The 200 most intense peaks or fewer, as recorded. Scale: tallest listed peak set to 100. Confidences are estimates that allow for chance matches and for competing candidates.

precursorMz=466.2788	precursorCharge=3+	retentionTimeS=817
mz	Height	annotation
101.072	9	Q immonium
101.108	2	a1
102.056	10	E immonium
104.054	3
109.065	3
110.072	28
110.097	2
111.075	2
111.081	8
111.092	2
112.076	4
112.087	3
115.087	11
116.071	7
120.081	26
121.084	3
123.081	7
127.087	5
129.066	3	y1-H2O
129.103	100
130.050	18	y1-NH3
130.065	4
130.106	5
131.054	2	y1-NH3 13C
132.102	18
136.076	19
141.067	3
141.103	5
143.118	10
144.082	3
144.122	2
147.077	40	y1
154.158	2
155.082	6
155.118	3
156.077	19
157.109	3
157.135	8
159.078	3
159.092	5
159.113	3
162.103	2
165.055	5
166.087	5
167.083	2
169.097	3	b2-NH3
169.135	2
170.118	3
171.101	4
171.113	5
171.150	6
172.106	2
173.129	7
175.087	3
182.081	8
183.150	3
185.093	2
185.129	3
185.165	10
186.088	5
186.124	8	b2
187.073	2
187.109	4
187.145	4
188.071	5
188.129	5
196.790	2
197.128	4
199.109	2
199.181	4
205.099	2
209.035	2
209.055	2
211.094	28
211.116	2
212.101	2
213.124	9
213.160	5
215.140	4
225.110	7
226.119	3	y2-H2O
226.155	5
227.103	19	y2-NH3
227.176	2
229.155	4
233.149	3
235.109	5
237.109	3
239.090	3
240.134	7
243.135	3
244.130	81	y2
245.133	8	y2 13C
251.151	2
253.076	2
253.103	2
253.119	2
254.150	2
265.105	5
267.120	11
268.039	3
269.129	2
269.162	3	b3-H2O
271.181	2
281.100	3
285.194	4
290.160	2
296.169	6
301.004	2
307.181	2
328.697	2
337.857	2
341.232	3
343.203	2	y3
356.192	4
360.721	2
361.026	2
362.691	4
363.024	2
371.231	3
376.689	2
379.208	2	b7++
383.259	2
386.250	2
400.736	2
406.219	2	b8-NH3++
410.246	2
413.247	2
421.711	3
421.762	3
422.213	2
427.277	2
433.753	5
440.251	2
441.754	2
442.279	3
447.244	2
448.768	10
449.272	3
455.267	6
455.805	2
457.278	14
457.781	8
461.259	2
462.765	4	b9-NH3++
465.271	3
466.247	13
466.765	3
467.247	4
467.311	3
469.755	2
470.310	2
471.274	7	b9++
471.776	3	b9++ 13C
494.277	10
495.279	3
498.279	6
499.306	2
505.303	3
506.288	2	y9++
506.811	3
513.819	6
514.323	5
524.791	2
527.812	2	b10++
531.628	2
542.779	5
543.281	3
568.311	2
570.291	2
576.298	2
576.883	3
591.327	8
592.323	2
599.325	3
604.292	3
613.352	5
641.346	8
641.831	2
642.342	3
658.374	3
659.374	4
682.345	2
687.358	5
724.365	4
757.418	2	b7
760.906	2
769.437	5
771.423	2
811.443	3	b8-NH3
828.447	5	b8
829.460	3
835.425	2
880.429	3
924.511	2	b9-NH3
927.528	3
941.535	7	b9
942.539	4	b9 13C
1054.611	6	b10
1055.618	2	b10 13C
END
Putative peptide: KGTVKENAILVPQ
Certainty: 0.99
Calculated monoisotopic mass: 1395.8086 Da; Error: +4.3 ppm; Cleavages seen: 8 of 12; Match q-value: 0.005; From protein: RND efflux system, membrane fusion protein (NITMOv2_0024, A0A0K2G6A9); Measured neutral mass: 1395.815 Da; Specificity: one end was not made by the enzyme; Order not fixed by the main ion series: K1-G2, T3-V4, K5-N7

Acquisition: Source organism: Nitrospira moscoviensis. Recorded for this sample: strain: M-1; genome: NZ_CP011801.1; material: cells; medium: NOB mineral salts medium with nitrite; setting: membrane bioreactor, steady state; extract: membrane protein fraction (DDM solubilised). Protein digestion was performed with chymotrypsin. The peptides were measured on Q Exactive.